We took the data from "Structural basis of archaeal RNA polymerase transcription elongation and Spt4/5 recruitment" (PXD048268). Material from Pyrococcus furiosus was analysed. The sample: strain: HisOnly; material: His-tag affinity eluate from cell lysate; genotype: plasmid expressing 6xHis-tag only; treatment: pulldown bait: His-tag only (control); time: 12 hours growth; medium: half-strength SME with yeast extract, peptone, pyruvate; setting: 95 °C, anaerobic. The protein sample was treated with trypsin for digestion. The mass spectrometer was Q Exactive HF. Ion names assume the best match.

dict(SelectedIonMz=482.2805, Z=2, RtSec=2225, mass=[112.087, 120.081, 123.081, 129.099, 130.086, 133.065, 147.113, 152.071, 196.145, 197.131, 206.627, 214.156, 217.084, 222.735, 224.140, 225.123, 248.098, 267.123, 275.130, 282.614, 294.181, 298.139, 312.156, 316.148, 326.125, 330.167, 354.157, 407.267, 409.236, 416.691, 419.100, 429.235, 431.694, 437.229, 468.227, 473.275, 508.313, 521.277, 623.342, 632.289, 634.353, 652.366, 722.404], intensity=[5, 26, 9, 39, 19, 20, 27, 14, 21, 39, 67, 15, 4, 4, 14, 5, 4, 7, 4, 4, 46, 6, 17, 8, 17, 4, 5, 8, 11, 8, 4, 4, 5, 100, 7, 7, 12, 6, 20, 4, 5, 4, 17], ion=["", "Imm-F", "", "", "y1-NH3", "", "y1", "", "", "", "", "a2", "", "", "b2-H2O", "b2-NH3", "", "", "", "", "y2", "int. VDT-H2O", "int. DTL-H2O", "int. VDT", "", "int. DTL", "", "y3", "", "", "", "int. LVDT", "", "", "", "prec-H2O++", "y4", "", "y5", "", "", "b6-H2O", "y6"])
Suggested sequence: QLVDTLFK (prob. 99%)
Molecular formula: C45H74N10O13
Error: +2.9 ppm
Cleavages seen: 6 of 7
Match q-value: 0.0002
Source protein: tRNA-splicing ligase RtcB (rtcB, Q8U0H4)
Location: 607-614
Precursor neutral mass: 962.546 Da
Residues whose order the peaks leave open: Q1-L2